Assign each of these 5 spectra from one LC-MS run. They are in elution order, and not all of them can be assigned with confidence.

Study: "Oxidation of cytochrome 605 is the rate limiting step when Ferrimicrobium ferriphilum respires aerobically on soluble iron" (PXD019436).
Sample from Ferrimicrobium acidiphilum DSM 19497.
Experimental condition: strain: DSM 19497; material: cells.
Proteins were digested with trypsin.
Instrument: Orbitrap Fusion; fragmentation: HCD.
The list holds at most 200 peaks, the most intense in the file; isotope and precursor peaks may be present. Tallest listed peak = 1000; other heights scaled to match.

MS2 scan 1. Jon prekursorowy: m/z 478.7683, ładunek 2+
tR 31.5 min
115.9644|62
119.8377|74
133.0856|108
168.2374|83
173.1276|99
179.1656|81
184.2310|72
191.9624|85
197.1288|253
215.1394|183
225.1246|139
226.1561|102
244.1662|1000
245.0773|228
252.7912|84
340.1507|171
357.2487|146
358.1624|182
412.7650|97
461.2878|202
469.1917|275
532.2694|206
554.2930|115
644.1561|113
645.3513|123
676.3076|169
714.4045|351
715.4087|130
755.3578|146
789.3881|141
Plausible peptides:
1. ELDELIPK 98%
Elemental formula: C43H73N9O15; Matched intensity: 56%; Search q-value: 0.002
Labelled peaks: 215.14 = a2 | 225.12 = b2-H2O | 226.16 = y2-H2O | 244.17 = y2 | 245.08 = DE internal | 340.15 = b3-H2O | 357.25 = y3 | 358.16 = b3 | 469.19 = b4-H2O | 714.40 = y6 | 715.41 = y6 iso1

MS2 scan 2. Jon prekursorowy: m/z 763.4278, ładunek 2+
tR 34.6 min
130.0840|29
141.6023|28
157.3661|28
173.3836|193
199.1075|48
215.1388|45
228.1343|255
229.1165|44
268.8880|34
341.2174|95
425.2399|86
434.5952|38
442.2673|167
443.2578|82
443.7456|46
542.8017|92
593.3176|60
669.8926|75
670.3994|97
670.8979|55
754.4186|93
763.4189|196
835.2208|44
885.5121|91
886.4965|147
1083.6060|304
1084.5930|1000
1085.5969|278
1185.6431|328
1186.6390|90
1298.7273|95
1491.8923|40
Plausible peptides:
1. LNITPTPLESQ[Deamidated]LAK 75%
2. something unlisted 25%
Labelled peaks: 130.08 = y1-NH3 | 199.11 = TP internal | 215.14 = IT internal | 228.13 = b2 | 341.22 = b3 | 425.24 = b4-NH3 | 442.27 = b4 | 443.26 = y4-NH3 | 443.75 = y8++ | 542.80 = y10++ | 593.32 = y11++ | 754.42 = p-H2O++ | 886.50 = y8 | 1084.59 = y10 | 1085.60 = y10 iso1 | 1185.64 = y11 | 1186.64 = y11 iso1 | 1298.73 = y12

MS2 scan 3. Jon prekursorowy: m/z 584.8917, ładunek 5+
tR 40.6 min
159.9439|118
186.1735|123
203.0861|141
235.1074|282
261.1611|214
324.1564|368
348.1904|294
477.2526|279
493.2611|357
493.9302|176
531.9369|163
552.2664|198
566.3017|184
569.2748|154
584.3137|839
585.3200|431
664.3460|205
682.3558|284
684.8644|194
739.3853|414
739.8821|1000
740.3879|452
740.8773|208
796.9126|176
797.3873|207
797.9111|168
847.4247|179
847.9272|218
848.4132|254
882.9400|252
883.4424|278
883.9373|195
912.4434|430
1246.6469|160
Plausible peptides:
1. IHSSGSITQ[Deamidated]IMATDPTLQHLLSSGHC[Carbamidomethyl]K 55%
2. something unlisted 45%
Labelled peaks: 493.26 = y13+++ | 569.27 = b6 | 664.35 = b7-H2O | 682.36 = b7 | 739.39 = y13++ | 847.42 = y15++ | 847.93 = y15++ iso1 | 882.94 = y16++ | 883.44 = y16++ iso1 | 883.94 = y16++ iso2 | 912.44 = b9

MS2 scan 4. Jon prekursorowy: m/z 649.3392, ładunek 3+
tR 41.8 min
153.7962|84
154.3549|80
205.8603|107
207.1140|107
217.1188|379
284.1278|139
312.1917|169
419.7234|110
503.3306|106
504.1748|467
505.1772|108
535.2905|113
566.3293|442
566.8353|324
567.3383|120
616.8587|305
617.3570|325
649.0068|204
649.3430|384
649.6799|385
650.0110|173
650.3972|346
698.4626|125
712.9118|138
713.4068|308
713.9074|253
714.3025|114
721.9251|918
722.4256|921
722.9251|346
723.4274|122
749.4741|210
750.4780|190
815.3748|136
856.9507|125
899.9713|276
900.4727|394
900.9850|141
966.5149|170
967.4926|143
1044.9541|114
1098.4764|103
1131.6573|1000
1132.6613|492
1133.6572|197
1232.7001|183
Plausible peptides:
1. FSN[Ammonia-loss]GDPLTPADVVFSLKR 35%
2. something unlisted 65%
Labelled peaks: 207.11 = a2 | 312.19 = PLT internal | 503.33 = y4 | 504.17 = b5 | 505.18 = b5 iso1 | 566.33 = y10++ | 566.84 = y10++ iso1 | 567.34 = y10++ iso2 | 616.86 = y11++ | 617.36 = y11++ iso1 | 649.34 = p+++ | 649.68 = p+++ iso1 | 650.01 = p+++ iso2 | 712.91 = y13-H2O++ | 713.41 = y13-NH3++ | 713.91 = y13-NH3++ iso1 | 714.30 = b7 | 721.93 = y13++ | 722.43 = y13++ iso1 | 722.93 = y13++ iso2 | 723.43 = y13++ iso3 | 749.47 = y6 | 750.48 = y6 iso1 | 899.97 = y17++ | 900.47 = y17++ iso1 | 1098.48 = b11 | 1131.66 = y10 | 1132.66 = y10 iso1 | 1133.66 = y10 iso2 | 1232.70 = y11

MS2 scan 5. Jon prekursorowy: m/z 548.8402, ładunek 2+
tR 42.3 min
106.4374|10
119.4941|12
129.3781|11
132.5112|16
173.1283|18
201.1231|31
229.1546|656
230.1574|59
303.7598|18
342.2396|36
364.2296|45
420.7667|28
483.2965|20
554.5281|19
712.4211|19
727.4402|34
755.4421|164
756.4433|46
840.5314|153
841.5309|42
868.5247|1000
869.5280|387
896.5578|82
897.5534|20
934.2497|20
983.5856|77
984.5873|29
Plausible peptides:
1. ISAIRDVLPL 99%
Elemental formula: C50H89N13O14; Matched intensity: 92%; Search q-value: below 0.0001
Labelled peaks: 173.13 = a2 | 201.12 = b2 | 229.15 = y2 | 230.16 = y2 iso1 | 342.24 = y3 | 483.30 = b9++ | 755.44 = b7 | 756.44 = b7 iso1 | 840.53 = a8 | 841.53 = a8 iso1 | 868.52 = b8 | 869.53 = b8 iso1 | 896.56 = y8 | 897.55 = y8 iso1 | 983.59 = y9 | 984.59 = y9 iso1